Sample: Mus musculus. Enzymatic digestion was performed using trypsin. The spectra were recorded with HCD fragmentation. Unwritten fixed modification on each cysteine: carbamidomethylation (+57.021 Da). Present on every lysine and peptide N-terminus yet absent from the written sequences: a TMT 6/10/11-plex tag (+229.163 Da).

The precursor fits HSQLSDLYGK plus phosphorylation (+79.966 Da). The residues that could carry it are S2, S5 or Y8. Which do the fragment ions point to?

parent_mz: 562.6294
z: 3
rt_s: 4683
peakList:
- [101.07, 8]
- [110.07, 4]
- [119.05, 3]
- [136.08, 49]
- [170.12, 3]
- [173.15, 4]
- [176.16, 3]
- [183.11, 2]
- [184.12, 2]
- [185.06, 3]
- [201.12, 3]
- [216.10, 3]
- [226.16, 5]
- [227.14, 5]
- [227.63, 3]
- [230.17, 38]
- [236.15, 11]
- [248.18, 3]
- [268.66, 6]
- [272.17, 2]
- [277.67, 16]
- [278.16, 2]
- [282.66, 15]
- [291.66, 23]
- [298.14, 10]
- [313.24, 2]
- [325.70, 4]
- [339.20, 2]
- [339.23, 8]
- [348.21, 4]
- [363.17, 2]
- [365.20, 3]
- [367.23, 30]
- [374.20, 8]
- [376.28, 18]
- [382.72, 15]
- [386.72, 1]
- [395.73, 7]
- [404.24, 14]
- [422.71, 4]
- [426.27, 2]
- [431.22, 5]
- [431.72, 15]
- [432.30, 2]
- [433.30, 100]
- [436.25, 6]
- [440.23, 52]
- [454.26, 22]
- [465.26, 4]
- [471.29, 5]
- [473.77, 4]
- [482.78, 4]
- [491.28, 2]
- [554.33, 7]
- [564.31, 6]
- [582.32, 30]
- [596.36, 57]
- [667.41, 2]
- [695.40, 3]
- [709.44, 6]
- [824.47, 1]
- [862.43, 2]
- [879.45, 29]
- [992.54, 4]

Site = S5; peptide = HSQLS[Phospho]DLYGK. What is seen for b3^2 at 291.66, b2 at 454.26 and b3 at 582.32 fits S5 and does not fit S2. S5 fits y3 at 596.36, y4 at 709.44 and y5 at 824.47; the alternative, Y8, fails to.

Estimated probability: 99%
Annotation: {"Q immonium": 101.07, "H immonium": 110.07, "Y immonium": 136.08, "b1^2": 184.12, "internal-SQ": 216.10, "b2^2": 227.63, "cleaved tag": 230.17, "b3-H2O^2": 282.66, "b3^2": 291.66, "b4-H2O^2": 339.20, "a1": 339.23, "b4^2": 348.21, "b1": 367.23, "y1": 376.28, "b5-H3PO4^2": 382.72, "a2": 426.27, "y2": 433.30, "b2-H2O": 436.25, "b6-H3PO4^2": 440.23, "b2": 454.26, "a3": 554.33, "b3-H2O": 564.31, "b3": 582.32, "y3": 596.36, "a4": 667.41, "b4": 695.40, "y4": 709.44, "y5": 824.47, "b6-H3PO4": 879.45, "b7-H3PO4": 992.54}